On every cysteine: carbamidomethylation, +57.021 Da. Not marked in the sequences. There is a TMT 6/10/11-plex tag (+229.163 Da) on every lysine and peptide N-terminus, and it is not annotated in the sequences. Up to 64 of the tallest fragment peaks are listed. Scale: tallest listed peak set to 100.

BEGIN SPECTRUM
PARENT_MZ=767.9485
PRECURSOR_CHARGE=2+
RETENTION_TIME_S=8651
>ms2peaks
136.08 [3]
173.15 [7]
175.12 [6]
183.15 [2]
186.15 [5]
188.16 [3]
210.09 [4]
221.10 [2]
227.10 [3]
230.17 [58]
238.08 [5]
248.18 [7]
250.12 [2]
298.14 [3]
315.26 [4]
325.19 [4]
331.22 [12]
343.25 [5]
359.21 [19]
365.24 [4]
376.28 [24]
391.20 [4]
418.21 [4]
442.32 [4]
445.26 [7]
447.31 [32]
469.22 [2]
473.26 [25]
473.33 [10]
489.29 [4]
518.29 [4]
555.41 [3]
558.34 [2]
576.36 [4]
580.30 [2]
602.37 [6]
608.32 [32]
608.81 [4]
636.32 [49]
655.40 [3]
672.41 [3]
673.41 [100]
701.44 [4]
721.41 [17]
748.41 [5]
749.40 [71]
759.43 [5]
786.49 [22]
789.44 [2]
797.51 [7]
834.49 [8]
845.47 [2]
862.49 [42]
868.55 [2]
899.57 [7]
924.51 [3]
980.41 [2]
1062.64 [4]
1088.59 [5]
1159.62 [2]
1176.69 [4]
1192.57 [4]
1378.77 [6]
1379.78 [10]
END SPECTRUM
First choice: ENYLLPEAK
Estimated confidence: 0.99
Elemental formula: C65[13C]8H117N13[15N]2O20; Calculated mass: 1533.8808 Da; Matched intensity: 79%; Bond coverage: 8 of 8; Protein's organism: Homo sapiens
Identified fragments: [(136.08, "immonium Y"), (227.10, "PE internal"), (230.17, "whole tag"), (298.14, "PEA internal"), (331.22, "a1"), (359.21, "b1"), (376.28, "y1"), (391.20, "NYL internal"), (445.26, "a2"), (447.31, "y2"), (473.26, "b2"), (558.34, "y3-H2O"), (576.36, "y3"), (608.32, "a3"), (636.32, "b3"), (655.40, "y4-H2O"), (673.41, "y4"), (721.41, "a4"), (749.40, "b4"), (759.43, "prec-NH3(2+)"), (786.49, "y5"), (834.49, "a5"), (845.47, "b5-NH3"), (862.49, "b5"), (899.57, "y6"), (1062.64, "y7"), (1088.59, "b7"), (1159.62, "b8"), (1176.69, "y8")]

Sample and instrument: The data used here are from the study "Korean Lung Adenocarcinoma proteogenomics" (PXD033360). Organism of origin: Homo sapiens. The peptides result from digestion with trypsin. Fragment spectra were generated by HCD and measured on Q Exactive.